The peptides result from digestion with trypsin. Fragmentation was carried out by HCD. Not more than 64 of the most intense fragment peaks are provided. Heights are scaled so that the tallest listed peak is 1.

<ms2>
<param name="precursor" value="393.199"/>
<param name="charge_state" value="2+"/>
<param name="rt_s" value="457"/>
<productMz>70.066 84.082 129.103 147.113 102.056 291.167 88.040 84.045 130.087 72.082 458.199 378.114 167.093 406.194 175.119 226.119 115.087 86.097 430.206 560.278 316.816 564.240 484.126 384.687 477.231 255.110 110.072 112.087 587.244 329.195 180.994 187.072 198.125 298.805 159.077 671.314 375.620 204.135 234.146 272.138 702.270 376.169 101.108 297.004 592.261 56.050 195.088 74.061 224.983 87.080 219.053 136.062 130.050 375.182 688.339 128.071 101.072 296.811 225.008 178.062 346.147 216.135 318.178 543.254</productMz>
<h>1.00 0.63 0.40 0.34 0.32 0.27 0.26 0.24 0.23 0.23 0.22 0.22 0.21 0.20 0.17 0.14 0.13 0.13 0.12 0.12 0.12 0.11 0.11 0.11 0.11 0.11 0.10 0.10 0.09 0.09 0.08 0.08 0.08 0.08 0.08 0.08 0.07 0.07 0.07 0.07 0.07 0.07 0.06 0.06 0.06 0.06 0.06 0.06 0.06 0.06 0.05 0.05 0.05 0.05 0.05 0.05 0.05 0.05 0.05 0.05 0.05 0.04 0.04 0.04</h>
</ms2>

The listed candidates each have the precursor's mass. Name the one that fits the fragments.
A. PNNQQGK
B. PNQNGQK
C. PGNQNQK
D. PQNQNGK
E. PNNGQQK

D, namely PQNQNGK. Ion types: b and y; matched: 3 for A, 2 for B, 2 for C, 6 for D and 2 for E.

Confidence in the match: 98%
Annotation: 70.066 = imm(P), 84.045 = imm(Q-NH3), 84.082 = imm(K-NH3), 101.072 = imm(Q), 101.108 = imm(K), 129.103 = y1-H2O, 130.087 = y1-NH3, 147.113 = y1, 198.125 = a2, 204.135 = y2, 226.119 = b2, 318.178 = y3, 384.687 = p-NH3^2+, 543.254 = y5-NH3, 560.278 = y5, 671.314 = y6-NH3, 688.339 = y6